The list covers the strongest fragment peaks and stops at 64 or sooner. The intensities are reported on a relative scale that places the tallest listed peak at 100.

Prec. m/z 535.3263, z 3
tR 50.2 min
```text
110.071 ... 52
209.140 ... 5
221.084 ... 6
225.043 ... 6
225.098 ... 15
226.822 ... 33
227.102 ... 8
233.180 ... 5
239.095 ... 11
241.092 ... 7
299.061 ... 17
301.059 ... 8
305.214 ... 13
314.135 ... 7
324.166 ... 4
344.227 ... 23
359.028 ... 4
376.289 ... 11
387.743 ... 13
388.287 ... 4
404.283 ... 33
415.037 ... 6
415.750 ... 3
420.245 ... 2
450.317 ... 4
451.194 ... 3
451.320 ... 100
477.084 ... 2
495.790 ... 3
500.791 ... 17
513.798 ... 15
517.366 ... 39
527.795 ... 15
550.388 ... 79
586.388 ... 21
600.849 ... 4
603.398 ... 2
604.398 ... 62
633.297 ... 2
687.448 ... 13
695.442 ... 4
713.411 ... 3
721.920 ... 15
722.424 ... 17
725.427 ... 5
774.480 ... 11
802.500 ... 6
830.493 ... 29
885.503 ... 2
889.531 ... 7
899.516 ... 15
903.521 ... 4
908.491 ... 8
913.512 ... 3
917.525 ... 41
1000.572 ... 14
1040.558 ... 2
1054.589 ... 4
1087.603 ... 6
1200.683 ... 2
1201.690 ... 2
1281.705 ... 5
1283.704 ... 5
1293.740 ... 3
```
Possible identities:
  (tmtpro)-VLSPESHVK(tmtpro) (0.99)
Monoisotopic mass: 1602.9590 Da
Mass error: -1.2 ppm
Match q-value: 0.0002
Taxon: Bdellovibrio bacteriovorus
Order not fixed by the main ion series: none
Peak labels: immonium H = 110.071 | SH internal = 225.098 | PE internal = 227.102 | tag ion = 305.214 | SPE internal = 314.135 | SHV internal = 324.166 | y3^2+ = 344.227 | a1 = 376.289 | y4^2+ = 387.743 | b1 = 404.283 | PESH internal = 451.194 | y1 = 451.320 | y6^2+ = 500.791 | b2 = 517.366 | b7^2+ = 527.795 | y2 = 550.388 | b3-H2O = 586.388 | y8^2+ = 600.849 | b3 = 604.398 | y3 = 687.448 | y4 = 774.480 | a5 = 802.500 | b5 = 830.493 | y5-H2O = 885.503 | a6 = 889.531 | b6-H2O = 899.516 | y5 = 903.521 | b6 = 917.525 | y6 = 1000.572 | b7 = 1054.589 | y7 = 1087.603 | y8 = 1200.683 | y8 iso1 = 1201.690

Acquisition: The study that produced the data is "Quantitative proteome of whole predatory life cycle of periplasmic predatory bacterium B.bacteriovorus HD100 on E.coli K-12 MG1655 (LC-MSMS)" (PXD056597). The origin of the sample is Bdellovibrio bacteriovorus HD100. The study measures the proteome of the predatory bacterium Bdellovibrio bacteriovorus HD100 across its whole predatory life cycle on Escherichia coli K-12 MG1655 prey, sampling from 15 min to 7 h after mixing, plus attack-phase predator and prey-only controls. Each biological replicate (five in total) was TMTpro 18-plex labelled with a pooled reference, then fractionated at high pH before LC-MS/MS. Conditions of this sample: strain: HD100 and K-12 MG1655; material: cell pellet; genotype: wild type; medium: Ca/HEPES buffer. The protein sample was treated with trypsin for digestion. The experiment used Orbitrap Fusion Lumos as its mass spectrometer.